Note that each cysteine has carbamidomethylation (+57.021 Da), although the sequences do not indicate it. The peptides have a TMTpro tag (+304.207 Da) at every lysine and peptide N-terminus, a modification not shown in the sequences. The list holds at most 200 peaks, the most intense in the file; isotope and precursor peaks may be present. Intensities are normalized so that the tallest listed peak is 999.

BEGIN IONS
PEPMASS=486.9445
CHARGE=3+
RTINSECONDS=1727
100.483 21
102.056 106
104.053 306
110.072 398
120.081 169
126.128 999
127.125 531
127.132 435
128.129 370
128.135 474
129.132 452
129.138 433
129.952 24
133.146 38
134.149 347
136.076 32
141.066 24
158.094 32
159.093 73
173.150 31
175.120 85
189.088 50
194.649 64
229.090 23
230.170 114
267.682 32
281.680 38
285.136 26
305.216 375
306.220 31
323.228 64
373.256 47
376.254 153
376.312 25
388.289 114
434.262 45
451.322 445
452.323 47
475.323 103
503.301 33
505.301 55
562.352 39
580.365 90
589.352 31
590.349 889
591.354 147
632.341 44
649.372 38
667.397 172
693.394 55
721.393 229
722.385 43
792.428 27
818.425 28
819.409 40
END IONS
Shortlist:
1. AVDMASEK (0.99)
Calculated monoisotopic mass: 1457.8045 Da
Bonds covered: 7 of 7
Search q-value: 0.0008
Species: Mus musculus
Measured neutral mass: 1457.812 Da
Order not fixed by the main ion series: none
Peak identities: imm E at 102.056 | imm M at 104.053 | reporter at 126.128 | reporter at 127.125 | reporter at 127.132 | reporter at 128.129 | reporter at 128.135 | reporter at 129.132 | reporter at 129.138 | reporter at 133.146 | reporter at 134.149 | y2-H2O^2 at 281.680 | cleaved tag at 305.216 | cleaved tag iso1 at 306.220 | b1 at 376.254 | y1 at 451.322 | y1 iso1 at 452.323 | b2 at 475.323 | a3 at 562.352 | y2 at 580.365 | b3 at 590.349 | b3 iso1 at 591.354 | y3 at 667.397 | a4 at 693.394 | b4 at 721.393 | b5 at 792.428

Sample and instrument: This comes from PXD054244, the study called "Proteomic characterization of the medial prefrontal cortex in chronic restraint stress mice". Taxonomy: Mus musculus. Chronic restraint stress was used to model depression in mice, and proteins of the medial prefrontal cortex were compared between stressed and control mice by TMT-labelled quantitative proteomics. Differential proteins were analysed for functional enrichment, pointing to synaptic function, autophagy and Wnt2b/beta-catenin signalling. The sample: material: medial prefrontal cortex. Proteolytic enzyme: trypsin. MS/MS acquired on Orbitrap Fusion Lumos.